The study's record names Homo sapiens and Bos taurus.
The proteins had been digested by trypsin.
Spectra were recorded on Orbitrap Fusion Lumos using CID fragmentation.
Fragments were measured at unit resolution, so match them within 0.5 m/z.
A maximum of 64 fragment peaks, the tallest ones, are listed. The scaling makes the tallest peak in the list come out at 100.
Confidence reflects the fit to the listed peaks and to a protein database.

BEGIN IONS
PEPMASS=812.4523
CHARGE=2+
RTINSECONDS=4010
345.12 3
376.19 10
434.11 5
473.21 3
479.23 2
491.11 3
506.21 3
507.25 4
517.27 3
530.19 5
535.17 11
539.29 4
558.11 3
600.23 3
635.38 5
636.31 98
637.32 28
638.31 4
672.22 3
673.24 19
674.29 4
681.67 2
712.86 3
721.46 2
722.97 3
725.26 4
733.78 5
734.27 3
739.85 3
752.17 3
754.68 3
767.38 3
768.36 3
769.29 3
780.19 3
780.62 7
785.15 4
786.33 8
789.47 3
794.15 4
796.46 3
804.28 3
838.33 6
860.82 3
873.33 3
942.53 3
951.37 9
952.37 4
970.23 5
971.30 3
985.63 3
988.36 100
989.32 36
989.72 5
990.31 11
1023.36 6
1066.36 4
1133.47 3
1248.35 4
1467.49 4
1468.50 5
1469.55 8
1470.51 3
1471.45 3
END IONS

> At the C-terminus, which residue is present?
Lysine, i.e. K.

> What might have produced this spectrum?
#1 (+229.16)-SQLDISDPYK(+229.16), probability 99%

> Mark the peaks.
376.19 is y1, 539.29 is y2, 636.31 is y3, 838.33 is y5, 951.37 is y6, 1066.36 is y7, 558.11 is b3, 673.24 is b4, 786.33 is b5, 873.33 is b6, 988.36 is b7, 734.27 is y4-NH3, 530.19 is a3, 637.32 is y3 iso1, 674.29 is b4 iso1, 952.37 is y6 iso1, 989.32 is b7 iso1

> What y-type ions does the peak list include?
y1, y2, y3, y5, y6 and y7.